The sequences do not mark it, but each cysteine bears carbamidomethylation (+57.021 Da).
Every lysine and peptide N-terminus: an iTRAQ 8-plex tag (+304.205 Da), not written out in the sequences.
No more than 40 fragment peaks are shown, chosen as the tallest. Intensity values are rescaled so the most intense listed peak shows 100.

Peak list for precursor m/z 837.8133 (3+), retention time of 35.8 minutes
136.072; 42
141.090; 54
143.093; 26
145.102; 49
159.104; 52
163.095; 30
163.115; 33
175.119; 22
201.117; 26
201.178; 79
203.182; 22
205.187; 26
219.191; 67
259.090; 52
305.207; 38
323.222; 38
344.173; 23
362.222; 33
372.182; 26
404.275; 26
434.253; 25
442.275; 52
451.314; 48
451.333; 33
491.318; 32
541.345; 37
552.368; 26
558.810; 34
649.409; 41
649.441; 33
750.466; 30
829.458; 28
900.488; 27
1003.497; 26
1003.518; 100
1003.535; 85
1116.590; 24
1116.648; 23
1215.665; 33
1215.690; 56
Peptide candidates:
- HVFEADIVFVSVNTPTK (very strong)
Mods: only the fixed ones
Chemical formula: C102[13C]14H183N27[15N]2O32
Precursor error: +7.4 ppm
Bond coverage: 9 of 16
Marked peaks: b(6) (1003.518); b(1) (442.275); y(1) (451.314); y(3) (649.409); b(2) (541.345); b(7)^2 (558.810); b(8) (1215.665); y(4) (750.466); y(2) (552.368); b(7) (1116.590)

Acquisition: Source species: Arachis hypogaea. Proteolysis was carried out with trypsin. Data were collected on TripleTOF 5600.